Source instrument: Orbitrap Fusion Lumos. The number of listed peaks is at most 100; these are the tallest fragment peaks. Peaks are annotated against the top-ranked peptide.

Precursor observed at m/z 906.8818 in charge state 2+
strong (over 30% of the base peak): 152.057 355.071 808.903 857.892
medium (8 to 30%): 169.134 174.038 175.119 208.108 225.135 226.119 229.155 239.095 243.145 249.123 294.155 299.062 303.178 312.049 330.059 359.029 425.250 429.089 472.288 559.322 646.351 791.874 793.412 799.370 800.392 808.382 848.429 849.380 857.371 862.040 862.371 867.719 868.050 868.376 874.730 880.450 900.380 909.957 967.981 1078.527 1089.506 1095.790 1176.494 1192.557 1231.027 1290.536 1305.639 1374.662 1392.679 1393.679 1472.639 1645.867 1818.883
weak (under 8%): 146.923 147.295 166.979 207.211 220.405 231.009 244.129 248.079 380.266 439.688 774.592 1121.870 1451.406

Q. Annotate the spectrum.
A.
mz,ion
175.119,y1
472.288,y4
559.322,y5
646.351,y6
880.450,y8
1176.494,y10
1290.536,y11
243.145,b2
1192.557,y11-H3PO4
1305.639,y12-H3PO4
1472.639,y13-H3PO4
225.135,b2-H2O
226.119,b2-NH3
425.250,b4-H3PO4
857.892,parent-H3PO4++

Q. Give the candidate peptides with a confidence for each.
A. NKS[Phospho]INS[Phospho]ESFSSPSLR
How sure: fairly confident
Lower-ranked matches: NKS[Phospho]INSES[Phospho]FSSPSLR (doubtful)
These differ only in where the modification sits.

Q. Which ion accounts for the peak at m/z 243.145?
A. The signal at m/z 243.145 corresponds to b2, namely the first 2 residues (NK), charge 1+.

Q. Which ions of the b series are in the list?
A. b2.